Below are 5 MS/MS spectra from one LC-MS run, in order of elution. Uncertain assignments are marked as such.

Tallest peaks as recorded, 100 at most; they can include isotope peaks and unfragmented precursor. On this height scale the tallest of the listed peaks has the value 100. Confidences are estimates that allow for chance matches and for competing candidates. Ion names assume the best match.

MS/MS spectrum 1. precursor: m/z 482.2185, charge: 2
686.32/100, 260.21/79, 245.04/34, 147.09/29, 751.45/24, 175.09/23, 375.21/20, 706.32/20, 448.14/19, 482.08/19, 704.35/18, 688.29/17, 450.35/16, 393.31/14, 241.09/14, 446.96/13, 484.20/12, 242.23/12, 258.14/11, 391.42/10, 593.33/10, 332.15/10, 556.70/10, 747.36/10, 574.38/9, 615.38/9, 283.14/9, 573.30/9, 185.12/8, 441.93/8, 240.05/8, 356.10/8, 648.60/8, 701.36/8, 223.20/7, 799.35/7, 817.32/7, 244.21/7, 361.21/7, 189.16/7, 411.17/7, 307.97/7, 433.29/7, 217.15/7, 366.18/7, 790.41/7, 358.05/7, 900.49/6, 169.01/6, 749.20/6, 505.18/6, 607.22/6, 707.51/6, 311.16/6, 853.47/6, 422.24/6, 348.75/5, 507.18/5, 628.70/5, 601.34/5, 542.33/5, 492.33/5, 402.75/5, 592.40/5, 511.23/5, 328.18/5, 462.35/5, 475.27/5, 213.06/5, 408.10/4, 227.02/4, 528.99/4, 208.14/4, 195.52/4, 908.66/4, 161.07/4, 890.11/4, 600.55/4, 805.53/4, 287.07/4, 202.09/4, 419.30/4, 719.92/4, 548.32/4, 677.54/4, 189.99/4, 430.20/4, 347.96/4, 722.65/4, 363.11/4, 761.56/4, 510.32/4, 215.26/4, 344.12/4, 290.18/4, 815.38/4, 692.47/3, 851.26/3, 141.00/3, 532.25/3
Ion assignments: 147.09 y1 +K, 260.21 y2 +L, 375.21 y3 +D, 462.35 y4 +S, 706.32 y6 +DE, 258.14 b2 +QE, 704.35 b6, 573.30 y5-H2O, 688.29 y6-H2O, 240.05 b2-H2O, 241.09 b2-NH3, 356.10 b3-NH3, 686.32 b6-H2O, 799.35 b7-H2O, 707.51 y6 isotope
Best match: QEDESDLK
Confidence: fair, 80%
Also possible: other [speculative, 20%]

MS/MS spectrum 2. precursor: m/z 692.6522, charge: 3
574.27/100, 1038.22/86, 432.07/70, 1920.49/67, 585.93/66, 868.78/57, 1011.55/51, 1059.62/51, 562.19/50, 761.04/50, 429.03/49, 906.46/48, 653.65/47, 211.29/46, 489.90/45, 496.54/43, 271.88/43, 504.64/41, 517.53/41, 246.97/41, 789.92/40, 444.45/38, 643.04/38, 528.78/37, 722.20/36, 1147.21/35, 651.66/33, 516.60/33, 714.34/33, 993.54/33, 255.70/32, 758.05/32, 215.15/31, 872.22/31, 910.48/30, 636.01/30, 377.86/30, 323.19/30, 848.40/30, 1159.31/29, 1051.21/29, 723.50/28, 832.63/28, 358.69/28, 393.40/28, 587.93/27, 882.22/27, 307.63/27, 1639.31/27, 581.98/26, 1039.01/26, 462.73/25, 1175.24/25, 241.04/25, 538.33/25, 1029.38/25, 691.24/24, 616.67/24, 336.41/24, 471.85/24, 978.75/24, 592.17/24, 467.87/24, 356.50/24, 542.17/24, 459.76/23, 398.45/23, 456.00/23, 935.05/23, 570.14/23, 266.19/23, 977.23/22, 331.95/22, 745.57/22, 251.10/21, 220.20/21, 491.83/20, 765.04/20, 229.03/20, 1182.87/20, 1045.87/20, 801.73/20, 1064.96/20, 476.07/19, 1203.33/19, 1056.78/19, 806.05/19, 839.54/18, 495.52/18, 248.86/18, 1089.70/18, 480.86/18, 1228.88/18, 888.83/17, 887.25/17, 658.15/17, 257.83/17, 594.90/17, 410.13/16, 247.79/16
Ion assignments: -
Best match: unidentified

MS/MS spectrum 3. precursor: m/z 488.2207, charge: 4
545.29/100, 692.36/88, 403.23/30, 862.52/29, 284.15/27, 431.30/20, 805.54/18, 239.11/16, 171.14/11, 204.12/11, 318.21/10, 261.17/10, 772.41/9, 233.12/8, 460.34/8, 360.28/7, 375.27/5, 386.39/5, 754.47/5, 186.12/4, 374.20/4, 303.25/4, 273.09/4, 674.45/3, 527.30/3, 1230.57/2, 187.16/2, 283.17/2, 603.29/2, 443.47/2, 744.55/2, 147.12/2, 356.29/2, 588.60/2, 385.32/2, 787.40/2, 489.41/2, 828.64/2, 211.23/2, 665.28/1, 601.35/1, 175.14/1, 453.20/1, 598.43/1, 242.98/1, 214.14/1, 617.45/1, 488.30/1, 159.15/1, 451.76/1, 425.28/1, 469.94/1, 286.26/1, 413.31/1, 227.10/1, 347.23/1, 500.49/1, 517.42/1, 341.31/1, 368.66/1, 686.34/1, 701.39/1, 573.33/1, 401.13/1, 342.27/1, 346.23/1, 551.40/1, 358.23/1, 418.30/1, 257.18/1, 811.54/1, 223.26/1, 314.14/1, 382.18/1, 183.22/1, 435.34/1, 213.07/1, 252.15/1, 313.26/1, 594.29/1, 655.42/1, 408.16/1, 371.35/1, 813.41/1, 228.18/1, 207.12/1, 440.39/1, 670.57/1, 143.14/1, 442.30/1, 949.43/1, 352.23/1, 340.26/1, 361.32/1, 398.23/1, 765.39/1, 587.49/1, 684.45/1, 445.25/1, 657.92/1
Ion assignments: -
Best match: unassigned

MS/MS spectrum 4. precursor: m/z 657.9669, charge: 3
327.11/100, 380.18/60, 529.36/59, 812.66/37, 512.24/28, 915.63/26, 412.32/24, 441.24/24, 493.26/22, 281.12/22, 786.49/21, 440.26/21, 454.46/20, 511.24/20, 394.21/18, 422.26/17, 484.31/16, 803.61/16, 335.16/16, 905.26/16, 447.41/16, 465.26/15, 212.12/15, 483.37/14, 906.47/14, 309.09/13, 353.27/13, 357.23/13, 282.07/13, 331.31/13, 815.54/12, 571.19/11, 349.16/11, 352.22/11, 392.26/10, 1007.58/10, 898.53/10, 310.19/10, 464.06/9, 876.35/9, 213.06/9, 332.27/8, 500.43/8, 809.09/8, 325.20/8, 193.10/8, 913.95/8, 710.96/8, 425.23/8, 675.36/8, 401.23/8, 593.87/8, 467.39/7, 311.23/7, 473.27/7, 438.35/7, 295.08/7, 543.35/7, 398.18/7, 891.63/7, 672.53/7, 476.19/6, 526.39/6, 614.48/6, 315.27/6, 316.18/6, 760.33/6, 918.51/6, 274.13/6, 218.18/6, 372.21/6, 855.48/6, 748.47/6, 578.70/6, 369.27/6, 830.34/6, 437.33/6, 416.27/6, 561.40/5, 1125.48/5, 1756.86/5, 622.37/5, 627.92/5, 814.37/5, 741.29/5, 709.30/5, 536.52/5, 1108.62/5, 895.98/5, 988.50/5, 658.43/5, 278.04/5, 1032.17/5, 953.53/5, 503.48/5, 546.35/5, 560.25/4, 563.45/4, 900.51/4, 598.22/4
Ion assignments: -
Best match: not identified

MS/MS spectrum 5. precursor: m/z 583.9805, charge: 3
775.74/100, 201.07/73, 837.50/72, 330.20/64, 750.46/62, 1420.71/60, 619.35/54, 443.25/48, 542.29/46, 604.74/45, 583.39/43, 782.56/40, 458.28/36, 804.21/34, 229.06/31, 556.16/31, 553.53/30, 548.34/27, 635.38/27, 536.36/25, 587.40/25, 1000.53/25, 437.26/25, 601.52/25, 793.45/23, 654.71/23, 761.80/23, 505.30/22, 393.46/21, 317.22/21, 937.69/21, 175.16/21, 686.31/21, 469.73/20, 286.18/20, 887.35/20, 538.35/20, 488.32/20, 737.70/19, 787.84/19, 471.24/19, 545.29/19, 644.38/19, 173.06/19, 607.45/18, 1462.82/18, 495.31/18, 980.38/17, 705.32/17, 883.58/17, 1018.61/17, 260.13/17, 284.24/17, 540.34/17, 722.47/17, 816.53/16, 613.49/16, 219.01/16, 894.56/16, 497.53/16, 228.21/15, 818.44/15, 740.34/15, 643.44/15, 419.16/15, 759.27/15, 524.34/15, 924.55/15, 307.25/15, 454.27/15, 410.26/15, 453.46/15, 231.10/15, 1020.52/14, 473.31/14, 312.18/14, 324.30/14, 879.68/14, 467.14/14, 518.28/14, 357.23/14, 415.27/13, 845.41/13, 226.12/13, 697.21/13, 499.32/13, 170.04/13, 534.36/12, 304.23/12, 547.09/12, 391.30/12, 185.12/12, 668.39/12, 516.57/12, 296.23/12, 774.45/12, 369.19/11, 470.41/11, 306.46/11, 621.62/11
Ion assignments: 284.24 y2 +HK, 619.35 y5 +PHT, 548.34 y9^2+, 604.74 y10^2+ +I, 654.71 y11^2+ +V, 1420.71 y12 +I, 775.74 y13^2+ +E, 201.07 b2 +AE, 330.20 b3 +E, 443.25 b4 +I, 542.29 b5 +V, 1018.61 b9, 505.30 y4-NH3, 312.18 b3-H2O, 1000.53 b9-H2O, 793.45 b14-H2O^2+, 173.06 a2, 415.27 a4
Best match: AEEIVITDFIPHTHK
Confidence: firm, 98%

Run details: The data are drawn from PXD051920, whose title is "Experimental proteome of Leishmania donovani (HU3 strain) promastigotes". The specimen is from Leishmania donovani. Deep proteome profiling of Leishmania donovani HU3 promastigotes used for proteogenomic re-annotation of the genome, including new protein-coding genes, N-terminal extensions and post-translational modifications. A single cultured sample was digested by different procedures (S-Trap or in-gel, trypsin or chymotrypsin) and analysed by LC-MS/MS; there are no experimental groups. Recorded for this sample: strain: HU3; material: promastigote cells; time: mid-logarithmic growth phase; medium: RPMI with 10% fetal bovine serum and hemin. The proteins underwent trypsin digestion. The instrument in this experiment was LTQ Orbitrap Velos. Fragment tolerance: 0.5 m/z.